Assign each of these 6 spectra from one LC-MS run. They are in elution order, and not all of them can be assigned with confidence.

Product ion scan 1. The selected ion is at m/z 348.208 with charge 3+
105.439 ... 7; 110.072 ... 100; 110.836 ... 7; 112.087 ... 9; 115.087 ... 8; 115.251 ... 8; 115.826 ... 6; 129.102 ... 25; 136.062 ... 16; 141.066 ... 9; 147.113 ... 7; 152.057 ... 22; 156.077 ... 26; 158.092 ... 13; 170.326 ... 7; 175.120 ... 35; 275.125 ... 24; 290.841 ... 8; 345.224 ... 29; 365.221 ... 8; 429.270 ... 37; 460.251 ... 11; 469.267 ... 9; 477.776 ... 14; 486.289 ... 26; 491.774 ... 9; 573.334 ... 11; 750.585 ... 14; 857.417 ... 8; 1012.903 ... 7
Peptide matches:
- ANKRLDGLR (prob. 99%)
Explained intensity: 37%; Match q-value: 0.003; Precursor neutral mass: 1041.602 Da
Annotation:
429.270  y7++
175.120  y1+
345.224  y3+
486.289  y8++
477.776  y8-NH3++
158.092  a2+
573.334  y5+
460.251  y4+
112.087  imm R-NH3
365.221  y6++

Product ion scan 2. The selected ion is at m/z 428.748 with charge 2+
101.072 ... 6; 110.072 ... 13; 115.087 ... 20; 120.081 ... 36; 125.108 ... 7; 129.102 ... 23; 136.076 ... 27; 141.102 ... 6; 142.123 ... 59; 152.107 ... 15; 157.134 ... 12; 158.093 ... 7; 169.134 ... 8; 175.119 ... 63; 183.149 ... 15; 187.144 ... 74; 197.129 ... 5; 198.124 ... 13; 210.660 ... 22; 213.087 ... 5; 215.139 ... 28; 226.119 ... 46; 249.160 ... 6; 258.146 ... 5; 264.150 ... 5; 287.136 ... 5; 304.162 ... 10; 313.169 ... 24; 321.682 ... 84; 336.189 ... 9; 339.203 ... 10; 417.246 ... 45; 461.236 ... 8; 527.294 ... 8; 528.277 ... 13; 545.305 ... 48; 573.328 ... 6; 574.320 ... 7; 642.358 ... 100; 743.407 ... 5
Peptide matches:
- ITPQIER (prob. 99%)
Explained intensity: 66%; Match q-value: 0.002; Precursor neutral mass: 855.481 Da
Annotation:
642.358  y5+
321.682  y5++
187.144  a2+
175.119  y1+
545.305  y4+
226.119  int. PQ
417.246  y3+
215.139  b2+
313.169  y5-NH3++
528.277  y4-NH3+
198.124  int. PQ-CO
304.162  y2+
339.203  int. PQI
527.294  y4-H2O+
158.093  y1-NH3+
101.072  imm Q
287.136  y2-NH3+
743.407  y6+
197.129  b2-H2O+
264.150  y4-H2O++

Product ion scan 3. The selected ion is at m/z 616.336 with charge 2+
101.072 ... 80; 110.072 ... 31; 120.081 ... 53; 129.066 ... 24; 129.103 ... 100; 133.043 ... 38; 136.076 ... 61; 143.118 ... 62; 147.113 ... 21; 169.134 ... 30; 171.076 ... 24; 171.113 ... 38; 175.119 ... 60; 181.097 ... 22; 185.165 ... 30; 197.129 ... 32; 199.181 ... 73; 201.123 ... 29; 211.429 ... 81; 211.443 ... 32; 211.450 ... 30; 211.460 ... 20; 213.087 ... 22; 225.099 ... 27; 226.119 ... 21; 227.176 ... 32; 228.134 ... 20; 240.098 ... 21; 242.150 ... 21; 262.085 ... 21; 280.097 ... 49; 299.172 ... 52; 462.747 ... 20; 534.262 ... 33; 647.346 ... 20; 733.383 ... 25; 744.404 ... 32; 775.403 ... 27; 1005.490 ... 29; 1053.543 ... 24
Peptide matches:
- LLTEQLSQSGR (prob. 85%)
- none of these (prob. 15%)
Explained intensity: 24%; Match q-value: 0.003; Precursor neutral mass: 1230.657 Da
Annotation:
101.072  imm Q
199.181  a2+
175.119  y1+
534.262  y5+
227.176  b2+
1005.490  y9+
775.403  y7+
647.346  y6+

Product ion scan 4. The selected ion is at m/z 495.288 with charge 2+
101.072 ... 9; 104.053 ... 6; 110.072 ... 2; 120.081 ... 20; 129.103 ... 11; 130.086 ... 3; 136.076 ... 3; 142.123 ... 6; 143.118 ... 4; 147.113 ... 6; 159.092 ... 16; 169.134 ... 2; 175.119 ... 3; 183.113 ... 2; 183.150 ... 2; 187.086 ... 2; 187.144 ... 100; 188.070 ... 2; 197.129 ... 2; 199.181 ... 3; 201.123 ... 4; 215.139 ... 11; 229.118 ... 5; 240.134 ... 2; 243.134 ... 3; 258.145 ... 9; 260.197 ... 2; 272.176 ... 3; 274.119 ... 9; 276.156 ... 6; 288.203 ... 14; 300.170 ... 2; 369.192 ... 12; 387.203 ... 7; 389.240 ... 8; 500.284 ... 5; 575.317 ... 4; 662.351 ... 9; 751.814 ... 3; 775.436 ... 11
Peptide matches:
- TLIIC[Carbamidomethyl]LEK (prob. 85%)
- none of these (prob. 15%)
Explained intensity: 54%; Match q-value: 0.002; Precursor neutral mass: 988.561 Da
Annotation:
187.144  a2+
775.436  y6+
215.139  b2+
129.103  y1-H2O+
258.145  y2-H2O+
662.351  y5+
389.240  y3+
147.113  y1+
276.156  y2+
130.086  y1-NH3+
243.134  int. LE
197.129  b2-H2O+

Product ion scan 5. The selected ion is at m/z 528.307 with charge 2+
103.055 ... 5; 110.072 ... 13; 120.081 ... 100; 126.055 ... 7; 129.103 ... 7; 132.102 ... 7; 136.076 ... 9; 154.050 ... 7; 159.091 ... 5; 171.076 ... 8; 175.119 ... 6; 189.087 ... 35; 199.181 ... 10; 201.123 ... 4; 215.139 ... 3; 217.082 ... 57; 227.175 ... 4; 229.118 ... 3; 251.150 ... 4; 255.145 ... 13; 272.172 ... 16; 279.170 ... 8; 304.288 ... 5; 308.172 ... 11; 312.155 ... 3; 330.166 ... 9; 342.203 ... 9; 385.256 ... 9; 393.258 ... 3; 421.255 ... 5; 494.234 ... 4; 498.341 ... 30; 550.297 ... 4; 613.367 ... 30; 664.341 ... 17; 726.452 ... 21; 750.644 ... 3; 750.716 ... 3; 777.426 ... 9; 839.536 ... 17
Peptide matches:
- LLDESLPLR (prob. 55%)
- LLDESLLPR (prob. 5%)
- none of these (prob. 40%)
The peaks leave doubt about the order of one residue pair.
Precursor neutral mass: 1054.599 Da
Annotation (best match):
498.341  y4+
199.181  a2+
342.203  b3+
385.256  y3+
175.119  y1+
227.175  b2+

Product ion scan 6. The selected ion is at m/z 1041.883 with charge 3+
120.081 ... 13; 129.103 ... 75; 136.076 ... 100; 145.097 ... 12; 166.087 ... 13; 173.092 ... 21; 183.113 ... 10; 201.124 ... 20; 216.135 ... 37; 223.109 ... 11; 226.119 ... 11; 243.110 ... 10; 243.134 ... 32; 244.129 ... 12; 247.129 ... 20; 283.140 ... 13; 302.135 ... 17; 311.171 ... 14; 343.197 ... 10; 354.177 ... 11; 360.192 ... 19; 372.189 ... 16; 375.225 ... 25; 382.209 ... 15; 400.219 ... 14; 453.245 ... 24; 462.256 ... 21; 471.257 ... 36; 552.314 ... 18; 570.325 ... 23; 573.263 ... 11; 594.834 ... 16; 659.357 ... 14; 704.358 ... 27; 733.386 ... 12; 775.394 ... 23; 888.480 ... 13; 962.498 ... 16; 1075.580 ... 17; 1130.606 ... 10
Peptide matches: no peptide assigned
Precursor neutral mass: 3122.627 Da

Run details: The biological source of the sample is Macrostomum lignano. The study identifies the proteins behind temporary adhesion in the flatworm Macrostomum lignano. Adhesive footprints from intact and tail-amputated worms, deglycosylated tail tissue, and lectin PNA pull-downs with blocked-lectin controls were analysed by LC-MS/MS after digestion with different proteases. Sample conditions: strain: DV1. Protease for the digest: trypsin. Run on Q Exactive, fragmented with HCD.